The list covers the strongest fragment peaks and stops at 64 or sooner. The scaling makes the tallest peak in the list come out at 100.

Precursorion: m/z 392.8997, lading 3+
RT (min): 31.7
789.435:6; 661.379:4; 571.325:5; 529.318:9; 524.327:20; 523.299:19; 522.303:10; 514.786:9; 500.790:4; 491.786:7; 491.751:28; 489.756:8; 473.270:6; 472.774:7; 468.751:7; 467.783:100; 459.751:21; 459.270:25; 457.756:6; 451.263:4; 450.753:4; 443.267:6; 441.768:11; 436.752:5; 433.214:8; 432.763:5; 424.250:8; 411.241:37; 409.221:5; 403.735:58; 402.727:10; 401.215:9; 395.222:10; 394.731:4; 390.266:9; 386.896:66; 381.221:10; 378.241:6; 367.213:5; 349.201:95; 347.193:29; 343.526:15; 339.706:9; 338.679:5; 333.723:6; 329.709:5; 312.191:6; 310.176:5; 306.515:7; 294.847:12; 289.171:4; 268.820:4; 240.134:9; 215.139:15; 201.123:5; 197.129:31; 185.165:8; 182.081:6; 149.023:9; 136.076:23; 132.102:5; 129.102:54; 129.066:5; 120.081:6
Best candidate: ELKQRARYL 99%
Modified residues: none
Elemental formula: C52H89N17O14
Calculated mass: 1175.6775 Da
Mass error: -0.2 ppm
Observed mass: 1175.677 Da
Residues whose order the peaks leave open: none
Peak assignments:
789.435:6 "y(6)-NH3"; 661.379:4 "y(5)-NH3"; 571.325:5 "?"; 529.318:9 "?"; 524.327:20 "y(8)++"; 523.299:19 "b(8)++"; 522.303:10 "y(4)"; 514.786:9 "b(8)-NH3++"; 500.790:4 "?"; 491.786:7 "?"; 491.751:28 "?"; 489.756:8 "?"; 473.270:6 "?"; 472.774:7 "?"; 468.751:7 "?"; 467.783:100 "y(7)++"; 459.751:21 "?"; 459.270:25 "y(7)-NH3++"; 457.756:6 "?"; 451.263:4 "y(3)"; 450.753:4 "?"; 443.267:6 "?"; 441.768:11 "b(7)++"; 436.752:5 "?"; 433.214:8 "?"; 432.763:5 "b(7)-H2O++"; 424.250:8 "?"; 411.241:37 "?"; 409.221:5 "?"; 403.735:58 "y(6)++"; 402.727:10 "?"; 401.215:9 "?"; 395.222:10 "y(6)-NH3++"; 394.731:4 "?"; 390.266:9 "?"; 386.896:66 "p-H2O+++"; 381.221:10 "?"; 378.241:6 "?"; 367.213:5 "?"; 349.201:95 "?"; 347.193:29 "?"; 343.526:15 "?"; 339.706:9 "y(5)++"; 338.679:5 "?"; 333.723:6 "?"; 329.709:5 "?"; 312.191:6 "y(7)+++"; 310.176:5 "?"; 306.515:7 "?"; 294.847:12 "?"; 289.171:4 "?"; 268.820:4 "?"; 240.134:9 "?"; 215.139:15 "a(2)"; 201.123:5 "?"; 197.129:31 "?"; 185.165:8 "?"; 182.081:6 "?"; 149.023:9 "?"; 136.076:23 "imm(Y)"; 132.102:5 "y(1)"; 129.102:54 "?"; 129.066:5 "?"; 120.081:6 "?"

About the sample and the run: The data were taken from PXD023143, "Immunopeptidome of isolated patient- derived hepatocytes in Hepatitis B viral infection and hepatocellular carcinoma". Organism(s): Homo sapiens. Conditions of this sample: extract: HLA-I bound peptides (immunoprecipitation). Data were acquired on peptides that had not been treated with a protease. MS/MS on Orbitrap Fusion Lumos, fragmentation by HCD.